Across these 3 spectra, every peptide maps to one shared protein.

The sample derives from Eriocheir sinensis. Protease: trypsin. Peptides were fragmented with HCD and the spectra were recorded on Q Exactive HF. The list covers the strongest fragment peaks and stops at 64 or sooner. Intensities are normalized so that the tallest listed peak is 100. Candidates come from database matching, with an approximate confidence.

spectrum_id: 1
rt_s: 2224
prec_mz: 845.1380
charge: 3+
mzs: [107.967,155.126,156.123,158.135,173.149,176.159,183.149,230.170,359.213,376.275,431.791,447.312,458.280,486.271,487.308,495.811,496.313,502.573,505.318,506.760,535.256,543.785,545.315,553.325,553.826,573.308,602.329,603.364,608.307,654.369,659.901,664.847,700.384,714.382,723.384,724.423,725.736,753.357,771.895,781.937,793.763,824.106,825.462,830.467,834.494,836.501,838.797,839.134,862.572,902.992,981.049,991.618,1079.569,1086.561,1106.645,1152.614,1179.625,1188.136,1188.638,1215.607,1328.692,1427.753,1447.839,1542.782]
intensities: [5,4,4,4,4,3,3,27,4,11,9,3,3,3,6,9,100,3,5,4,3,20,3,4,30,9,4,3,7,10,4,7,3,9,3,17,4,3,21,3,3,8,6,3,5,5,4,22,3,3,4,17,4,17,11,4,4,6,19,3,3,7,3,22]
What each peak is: y1 (376.28) | y2 (505.32) | y3 (862.57) | y3++ (431.79) | y4 (991.62) | y4++ (496.31) | y5 (1106.65) | y5++ (553.83) | y6++ (603.36) | y7++ (659.90) | y8 (1447.84) | y8++ (724.42) | y9++ (781.94) | y11++ (902.99) | y12++ (981.05) | y12+++ (654.37) | y14+++ (725.74) | b1 (359.21) | b2 (458.28) | b3 (573.31) | b6++ (486.27) | b7 (1086.56) | b7++ (543.79) | b8 (1215.61) | b8++ (608.31) | b9 (1328.69) | b9++ (664.85) | b10 (1427.75) | b10++ (714.38) | b11 (1542.78) | b11++ (771.90) | b14++ (1079.57) | y2-H2O (487.31) | b5-NH3 (825.46) | a3 (545.32) | parent-H2O+++ (839.13) | cleaved tag (230.17)
Best hit: [+229.1629]-EVDRLEDELVN[+0.9840]EK[+229.1629]EK[+229.1629]
Confidence: 99%
Alternative assignments: none close

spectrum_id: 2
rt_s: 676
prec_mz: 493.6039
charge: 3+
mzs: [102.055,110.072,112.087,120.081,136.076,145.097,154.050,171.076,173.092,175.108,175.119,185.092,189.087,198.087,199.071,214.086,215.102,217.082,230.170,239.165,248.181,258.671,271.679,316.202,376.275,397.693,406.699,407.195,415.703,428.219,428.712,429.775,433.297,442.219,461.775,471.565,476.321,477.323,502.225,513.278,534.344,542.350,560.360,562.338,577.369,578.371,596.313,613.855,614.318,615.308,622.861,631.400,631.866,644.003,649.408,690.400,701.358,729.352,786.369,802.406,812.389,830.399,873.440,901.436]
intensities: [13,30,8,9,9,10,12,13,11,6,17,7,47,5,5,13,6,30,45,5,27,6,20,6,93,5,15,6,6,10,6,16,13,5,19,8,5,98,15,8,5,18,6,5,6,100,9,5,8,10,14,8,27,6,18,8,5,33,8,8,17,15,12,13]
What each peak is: y1 (376.28) | y2 (477.32) | y2++ (239.17) | y3 (578.37) | y4 (649.41) | y9++ (631.87) | b2 (217.08) | b4 (502.23) | b5 (615.31) | b6 (729.35) | b7 (830.40) | b7++ (415.70) | b8 (901.44) | y3-H2O (560.36) | y4-H2O (631.40) | y4-H2O++ (316.20) | y9-H2O++ (622.86) | b2-H2O (199.07) | b7-H2O (812.39) | b7-H2O++ (406.70) | b7-NH3++ (407.20) | b8-H2O++ (442.22) | a2 (189.09) | a6 (701.36) | a7 (802.41) | a8 (873.44) | int(TA-CO) (145.10) | int(TA) (173.09) | int(ERLN) (513.28) | immonium E (102.06) | immonium R-NH3 (112.09) | cleaved tag (230.17)
Best hit: SEERLNTATTK[+229.1629]
Confidence: 99%
Alternative assignments: none close

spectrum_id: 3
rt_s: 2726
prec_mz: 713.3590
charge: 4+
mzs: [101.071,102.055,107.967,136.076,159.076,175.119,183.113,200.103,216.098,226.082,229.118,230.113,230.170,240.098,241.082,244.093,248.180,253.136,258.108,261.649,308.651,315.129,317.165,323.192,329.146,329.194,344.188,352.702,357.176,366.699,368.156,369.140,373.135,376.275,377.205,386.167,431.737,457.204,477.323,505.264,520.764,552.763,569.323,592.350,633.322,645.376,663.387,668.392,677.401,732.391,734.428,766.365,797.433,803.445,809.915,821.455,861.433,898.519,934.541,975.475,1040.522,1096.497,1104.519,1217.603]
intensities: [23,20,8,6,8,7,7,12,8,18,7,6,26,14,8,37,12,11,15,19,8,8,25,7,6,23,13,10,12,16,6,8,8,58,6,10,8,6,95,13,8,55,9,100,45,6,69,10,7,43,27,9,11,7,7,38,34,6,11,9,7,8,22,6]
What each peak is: y1 (376.28) | y2 (477.32) | y3 (592.35) | y4 (663.39) | y5 (734.43) | y6 (821.46) | y7 (934.54) | b1 (377.21) | b2 (505.26) | b3 (633.32) | b4 (732.39) | b5 (861.43) | b6 (975.48) | b7 (1104.52) | b8 (1217.60) | y4-H2O (645.38) | y4-H2O++ (323.19) | y6-H2O (803.45) | b3-CH4SO (569.32) | b4-CH4SO (668.39) | b5-CH4SO (797.43) | b7-CH4SO (1040.52) | int(SA) (159.08) | int(QA) (200.10) | int(EN-CO) (216.10) | int(EN-H2O) (226.08) | int(VE) (229.12) | int(SAA) (230.11) | int(QE-H2O) (240.10) | int(EN) (244.09) | int(QE) (258.11) | int(DQA) (315.13) | int(AQE) (329.15) | int(QVE) (357.18) | int(QEQ-H2O) (368.16) | int(ENE) (373.14) | int(QEQ) (386.17) | int(QAQE) (457.20) | immonium Q (101.07) | immonium E (102.06) | cleaved tag (230.17)
Best hit: [+229.1629]-M[+15.9949]QQVENELDQAQEQLSAAN[+0.9840]TK[+229.1629]
Confidence: 99%
Alternative assignments: none close

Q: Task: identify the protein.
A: Tropomyosin (A4URH3).

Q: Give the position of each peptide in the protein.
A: MQQVENELDQAQEQLSAANTK (50-70), SEERLNTATTK (102-112), EVDRLEDELVNEKEK (252-266).

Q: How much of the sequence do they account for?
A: The covered part amounts to 47 of 284 residues (17%).